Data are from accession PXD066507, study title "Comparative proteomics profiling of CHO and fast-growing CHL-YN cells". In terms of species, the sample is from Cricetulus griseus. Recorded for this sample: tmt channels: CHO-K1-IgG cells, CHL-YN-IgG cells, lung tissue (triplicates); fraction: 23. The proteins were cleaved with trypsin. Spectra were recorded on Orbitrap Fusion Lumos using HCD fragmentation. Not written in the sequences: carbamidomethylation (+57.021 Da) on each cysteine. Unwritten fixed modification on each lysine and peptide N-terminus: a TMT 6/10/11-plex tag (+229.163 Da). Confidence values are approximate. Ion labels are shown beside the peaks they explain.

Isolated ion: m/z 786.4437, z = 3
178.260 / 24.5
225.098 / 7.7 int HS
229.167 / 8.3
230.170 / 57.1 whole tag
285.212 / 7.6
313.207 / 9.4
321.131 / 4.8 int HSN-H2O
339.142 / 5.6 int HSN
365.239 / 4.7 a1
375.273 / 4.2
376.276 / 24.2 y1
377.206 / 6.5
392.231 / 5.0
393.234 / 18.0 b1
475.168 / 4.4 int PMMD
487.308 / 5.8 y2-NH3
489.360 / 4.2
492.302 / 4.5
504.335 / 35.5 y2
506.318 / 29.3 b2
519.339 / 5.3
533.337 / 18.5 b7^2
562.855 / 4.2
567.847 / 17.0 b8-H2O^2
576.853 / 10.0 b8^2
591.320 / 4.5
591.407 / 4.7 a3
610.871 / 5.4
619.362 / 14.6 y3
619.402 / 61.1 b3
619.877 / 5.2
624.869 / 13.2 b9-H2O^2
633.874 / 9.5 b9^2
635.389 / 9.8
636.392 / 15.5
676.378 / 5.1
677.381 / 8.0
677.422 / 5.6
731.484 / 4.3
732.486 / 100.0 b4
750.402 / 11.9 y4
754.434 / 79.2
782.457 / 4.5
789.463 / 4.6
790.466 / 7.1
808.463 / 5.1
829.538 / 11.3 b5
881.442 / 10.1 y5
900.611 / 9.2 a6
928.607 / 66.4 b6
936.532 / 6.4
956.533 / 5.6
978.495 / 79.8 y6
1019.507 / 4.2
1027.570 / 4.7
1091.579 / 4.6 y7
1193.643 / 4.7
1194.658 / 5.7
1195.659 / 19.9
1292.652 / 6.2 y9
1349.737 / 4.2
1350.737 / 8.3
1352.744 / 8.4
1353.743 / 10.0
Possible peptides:
* YLILPVHSNIPMMDQK, 99%
Mods: only the fixed ones; Calculated monoisotopic mass: 2356.3053 Da; Precursor error: +1.7 ppm; Matched intensity: 66%; Precursor neutral mass: 2356.309 Da; Order not fixed by the main ion series: none